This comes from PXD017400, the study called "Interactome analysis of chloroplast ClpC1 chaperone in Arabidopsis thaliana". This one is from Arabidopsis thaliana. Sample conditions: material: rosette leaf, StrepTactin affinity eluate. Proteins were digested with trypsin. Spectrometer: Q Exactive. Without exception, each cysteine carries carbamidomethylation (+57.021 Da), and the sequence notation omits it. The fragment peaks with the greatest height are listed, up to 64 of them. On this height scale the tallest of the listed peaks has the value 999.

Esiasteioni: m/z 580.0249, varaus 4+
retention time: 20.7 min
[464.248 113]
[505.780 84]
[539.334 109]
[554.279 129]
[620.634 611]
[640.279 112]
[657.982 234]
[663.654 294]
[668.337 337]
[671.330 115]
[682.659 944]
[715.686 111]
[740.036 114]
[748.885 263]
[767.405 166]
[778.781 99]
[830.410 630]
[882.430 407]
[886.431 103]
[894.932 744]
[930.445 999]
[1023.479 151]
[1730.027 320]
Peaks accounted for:
mz,ion
464.248,y4
620.634,y17^3
663.654,y18^3
668.337,y6
682.659,y19^3
715.686,y20^3
748.885,y14^2
767.405,y7
830.410,y15^2
882.430,y8
886.431,y16-NH3^2
894.932,y16^2
930.445,y17^2
1023.479,y19^2
Proposed peptide: GDVGEAEYGRGSEKDVFGYGPK
Confidence: 0.99
Also possible: none in contention
Modified residues: none; Chemical formula: C101H149N27O36; Mass error: +2.0 ppm; Cleavages seen: 11 of 21; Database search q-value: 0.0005; Residues the ladder does not order: G1-D2, G9-K14, F17-G18, Y19-K22